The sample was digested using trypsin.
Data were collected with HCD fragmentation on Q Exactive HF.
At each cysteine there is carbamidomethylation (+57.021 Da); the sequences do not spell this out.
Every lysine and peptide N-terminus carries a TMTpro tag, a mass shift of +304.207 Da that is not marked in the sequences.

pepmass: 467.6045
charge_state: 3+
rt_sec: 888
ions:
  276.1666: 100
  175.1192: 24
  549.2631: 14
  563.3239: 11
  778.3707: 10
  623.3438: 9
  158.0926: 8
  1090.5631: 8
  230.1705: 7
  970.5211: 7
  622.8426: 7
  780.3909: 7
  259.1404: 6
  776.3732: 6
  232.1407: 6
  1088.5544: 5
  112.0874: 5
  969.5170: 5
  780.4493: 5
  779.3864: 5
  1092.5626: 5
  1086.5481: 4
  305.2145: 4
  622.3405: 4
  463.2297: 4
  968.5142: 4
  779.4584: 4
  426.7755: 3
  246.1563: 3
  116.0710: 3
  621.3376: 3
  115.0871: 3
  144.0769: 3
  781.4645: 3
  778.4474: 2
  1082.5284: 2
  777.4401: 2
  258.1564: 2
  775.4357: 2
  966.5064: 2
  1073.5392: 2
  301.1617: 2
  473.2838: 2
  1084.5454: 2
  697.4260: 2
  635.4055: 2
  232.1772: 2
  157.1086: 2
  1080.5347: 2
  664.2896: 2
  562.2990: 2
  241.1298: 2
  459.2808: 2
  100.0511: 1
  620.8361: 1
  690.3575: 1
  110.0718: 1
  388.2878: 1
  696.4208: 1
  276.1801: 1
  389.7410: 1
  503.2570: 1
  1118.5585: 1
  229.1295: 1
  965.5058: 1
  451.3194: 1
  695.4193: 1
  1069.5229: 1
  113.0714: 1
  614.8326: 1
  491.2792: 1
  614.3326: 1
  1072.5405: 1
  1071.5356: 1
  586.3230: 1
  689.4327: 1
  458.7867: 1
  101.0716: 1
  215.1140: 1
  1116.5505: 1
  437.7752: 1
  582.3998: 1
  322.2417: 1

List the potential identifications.
  KDTGDTR: very likely

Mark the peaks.
- 175.12: y1
- 276.17: y2
- 549.26: y5
- 664.29: y6
- 426.78: b2^2+
- 563.32: b5^2+
- 157.11: y1-H2O
- 158.09: y1-NH3
- 258.16: y2-H2O
- 259.14: y2-NH3
- 112.09: immonium R-NH3
- 305.21: cleaved tag